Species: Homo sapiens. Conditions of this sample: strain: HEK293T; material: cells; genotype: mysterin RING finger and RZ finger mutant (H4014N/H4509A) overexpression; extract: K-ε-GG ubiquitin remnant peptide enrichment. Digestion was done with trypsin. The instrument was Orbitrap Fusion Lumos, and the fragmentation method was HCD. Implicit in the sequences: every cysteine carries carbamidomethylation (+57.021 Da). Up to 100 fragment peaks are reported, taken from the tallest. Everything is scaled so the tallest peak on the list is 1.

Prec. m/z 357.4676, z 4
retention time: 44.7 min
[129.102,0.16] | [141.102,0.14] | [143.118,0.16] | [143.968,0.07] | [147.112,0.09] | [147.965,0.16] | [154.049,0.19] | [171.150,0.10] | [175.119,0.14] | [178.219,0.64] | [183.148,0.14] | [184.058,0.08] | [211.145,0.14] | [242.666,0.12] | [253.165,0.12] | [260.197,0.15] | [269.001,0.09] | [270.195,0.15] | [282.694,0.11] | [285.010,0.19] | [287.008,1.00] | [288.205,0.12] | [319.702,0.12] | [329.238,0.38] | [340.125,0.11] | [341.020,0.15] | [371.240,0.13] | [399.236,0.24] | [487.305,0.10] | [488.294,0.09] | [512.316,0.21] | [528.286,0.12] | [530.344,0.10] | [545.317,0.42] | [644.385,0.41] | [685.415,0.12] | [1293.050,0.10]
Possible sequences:
1) IRELTAVVQK[+114.0429]R, probability 0.99
Modified residues: a diglycine remnant of ubiquitin on K10
Chemical formula: C61H111N21O18
Calculated monoisotopic mass: 1425.8416 Da
Precursor error: -0.2 ppm
Intensity explained: 27%
Bond coverage: 6 of 10
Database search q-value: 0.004
Protein: Small ribosomal subunit protein uS3 (RPS3, P23396)
Neutral mass: 1425.841 Da
Residues whose order the peaks leave open: I1-R2, T5-V7, Q9-K10
Fragment assignments:
175.119,y1
545.317,y3
644.385,y4
270.195,b2
399.236,b3
512.316,b4
528.286,y3-NH3
253.165,b2-NH3
371.240,a3